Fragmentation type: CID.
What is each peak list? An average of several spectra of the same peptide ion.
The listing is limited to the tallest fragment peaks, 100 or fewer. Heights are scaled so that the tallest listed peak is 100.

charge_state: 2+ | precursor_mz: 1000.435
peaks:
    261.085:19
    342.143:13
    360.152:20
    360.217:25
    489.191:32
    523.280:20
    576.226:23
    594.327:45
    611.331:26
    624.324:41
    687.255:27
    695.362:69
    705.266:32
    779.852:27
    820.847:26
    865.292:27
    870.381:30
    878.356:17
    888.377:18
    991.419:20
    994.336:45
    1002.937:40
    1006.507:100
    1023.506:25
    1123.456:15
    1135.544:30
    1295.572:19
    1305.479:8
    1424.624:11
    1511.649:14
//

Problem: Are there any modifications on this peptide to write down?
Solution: Yes, it has carbamidomethylation on C7.

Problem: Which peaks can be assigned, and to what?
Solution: 261.085 (b2) | 342.143 (b3-H2O) | 360.152 (b3) | 360.217 (y3) | 489.191 (b4) | 523.280 (y4) | 576.226 (b5) | 624.324 (y5) | 687.255 (b6-H2O) | 695.362 (y6) | 705.266 (b6) | 820.847 (y14²⁺) | 865.292 (b7) | 870.381 (y15²⁺) | 991.419 (precursor-H2O²⁺) | 994.336 (b8) | 1006.507 (y9) | 1135.544 (y10) | 1295.572 (y11) | 1305.479 (b11) | 1424.624 (y12) | 1511.649 (y13)

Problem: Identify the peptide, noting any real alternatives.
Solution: EMVESEC(cam)EPDVATYNVK
Conf.: confident
Lower-ranked matches: none

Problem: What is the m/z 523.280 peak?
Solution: The peak at m/z 523.280 is y4: the last 4 residues (YNVK), charge 1+.